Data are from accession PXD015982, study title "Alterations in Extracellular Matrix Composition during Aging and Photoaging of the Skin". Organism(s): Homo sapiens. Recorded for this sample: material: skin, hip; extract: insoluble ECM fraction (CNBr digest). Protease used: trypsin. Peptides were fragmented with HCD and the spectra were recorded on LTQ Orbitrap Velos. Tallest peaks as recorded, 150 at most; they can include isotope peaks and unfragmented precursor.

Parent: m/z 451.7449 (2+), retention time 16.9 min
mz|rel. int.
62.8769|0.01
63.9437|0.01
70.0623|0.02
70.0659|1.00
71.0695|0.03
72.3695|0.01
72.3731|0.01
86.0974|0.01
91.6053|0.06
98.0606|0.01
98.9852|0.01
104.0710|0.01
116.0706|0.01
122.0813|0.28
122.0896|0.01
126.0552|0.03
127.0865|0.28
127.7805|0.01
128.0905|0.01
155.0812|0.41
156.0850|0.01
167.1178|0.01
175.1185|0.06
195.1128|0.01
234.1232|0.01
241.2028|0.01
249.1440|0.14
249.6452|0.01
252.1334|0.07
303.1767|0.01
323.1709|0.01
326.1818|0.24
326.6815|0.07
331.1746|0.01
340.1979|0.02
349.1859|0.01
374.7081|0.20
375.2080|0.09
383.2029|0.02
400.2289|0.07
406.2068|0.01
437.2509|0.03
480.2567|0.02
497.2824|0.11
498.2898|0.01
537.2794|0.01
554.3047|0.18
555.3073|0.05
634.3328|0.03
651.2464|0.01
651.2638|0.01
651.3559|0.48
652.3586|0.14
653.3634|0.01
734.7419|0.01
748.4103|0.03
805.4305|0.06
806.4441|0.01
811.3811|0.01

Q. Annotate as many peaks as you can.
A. 70.0659 [Imm-P]; 71.0695 [Imm-P+i]; 127.0865 [a(2)]; 128.0905 [a(2)+i]; 155.0812 [b(2)]; 156.0850 [b(2)+i]; 167.1178 [PP-CO internal]; 175.1185 [y(1)]; 195.1128 [PP internal]; 234.1232 [b(3)-H2O]; 249.1440 [y(5)(2+)]; 249.6452 [y(5)(2+)+i]; 252.1334 [b(3)]; 303.1767 [y(3)]; 323.1709 [PPGA internal]; 326.1818 [y(7)(2+)]; 326.6815 [y(7)(2+)+i]; 331.1746 [b(4)-H2O]; 349.1859 [b(4)]; 374.7081 [y(8)(2+)]; 375.2080 [y(8)(2+)+i]; 383.2029 [y(4)-NH3]; 400.2289 [y(4)]; 406.2068 [b(5)]; 480.2567 [y(5)-NH3]; 497.2824 [y(5)]; 498.2898 [y(5)+i]; 537.2794 [y(6)-NH3]; 554.3047 [y(6)]; 555.3073 [y(6)+i]; 634.3328 [y(7)-NH3]; 651.3559 [y(7)]; 652.3586 [y(7)+i]; 653.3634 [y(7)+2i]; 748.4103 [y(8)]; 805.4305 [y(9)]

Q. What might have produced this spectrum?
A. PGPPGPPGAR
Match probability: 0.90
Alternative assignments: GPPPHELR (prob. 0.05)

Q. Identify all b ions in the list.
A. b2, b3, b4 and b5.

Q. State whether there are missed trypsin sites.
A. The peptide contains none.

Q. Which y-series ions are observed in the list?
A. y1, y3, y4, y5, y6, y7, y8 and y9.

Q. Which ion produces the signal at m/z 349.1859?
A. m/z 349.1859 is b(4): the first 4 residues (PGPP), charge 1+.